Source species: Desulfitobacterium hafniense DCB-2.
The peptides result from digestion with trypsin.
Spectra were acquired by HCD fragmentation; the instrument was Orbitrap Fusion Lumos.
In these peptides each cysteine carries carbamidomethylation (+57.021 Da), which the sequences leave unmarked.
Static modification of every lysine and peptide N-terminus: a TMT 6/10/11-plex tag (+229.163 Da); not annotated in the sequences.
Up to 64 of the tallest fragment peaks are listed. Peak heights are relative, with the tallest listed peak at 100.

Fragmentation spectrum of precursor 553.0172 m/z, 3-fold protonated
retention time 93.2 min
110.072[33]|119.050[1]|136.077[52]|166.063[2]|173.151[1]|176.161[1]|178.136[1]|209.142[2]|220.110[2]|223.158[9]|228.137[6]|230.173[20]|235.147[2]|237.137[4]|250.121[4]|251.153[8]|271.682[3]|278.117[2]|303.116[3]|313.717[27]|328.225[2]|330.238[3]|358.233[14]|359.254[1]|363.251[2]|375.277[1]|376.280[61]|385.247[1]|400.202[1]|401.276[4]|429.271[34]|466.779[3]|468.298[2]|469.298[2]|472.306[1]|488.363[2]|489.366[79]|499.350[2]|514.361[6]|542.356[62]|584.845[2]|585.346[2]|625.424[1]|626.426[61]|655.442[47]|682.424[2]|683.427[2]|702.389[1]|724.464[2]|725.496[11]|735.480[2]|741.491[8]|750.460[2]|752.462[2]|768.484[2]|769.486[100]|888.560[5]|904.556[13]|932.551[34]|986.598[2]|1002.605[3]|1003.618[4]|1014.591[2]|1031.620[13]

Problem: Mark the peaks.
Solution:
mz,ion
376.28,y1 +K
489.37,y2 +L
626.43,y3 +H
313.72,y3(2+)
725.50,y4 +V
363.25,y4(2+)
888.56,y5 +Y
1002.61,y6 +N
358.23,b1 +Q
429.27,b2 +A
542.36,b3 +L
655.44,b4 +L
769.49,b5 +N
932.55,b6 +Y
1031.62,b7 +V
584.85,b8(2+) +H
359.25,y1-17
752.46,b5-17
1014.59,b7-17
330.24,a1
401.28,a2
514.36,a3
741.49,a5
904.56,a6
209.14,int. VH-28
223.16,int. HL-28
228.14,int. LN
237.14,int. VH
250.12,int. NY-28
251.15,int. HL
278.12,int. NY
400.20,int. YVH
110.07,imm. H
136.08,imm. Y
230.17,whole tag
585.35,b8(2+)+i

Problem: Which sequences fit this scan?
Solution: QALLNYVHLK
How sure: 99%
Competing matches: n/a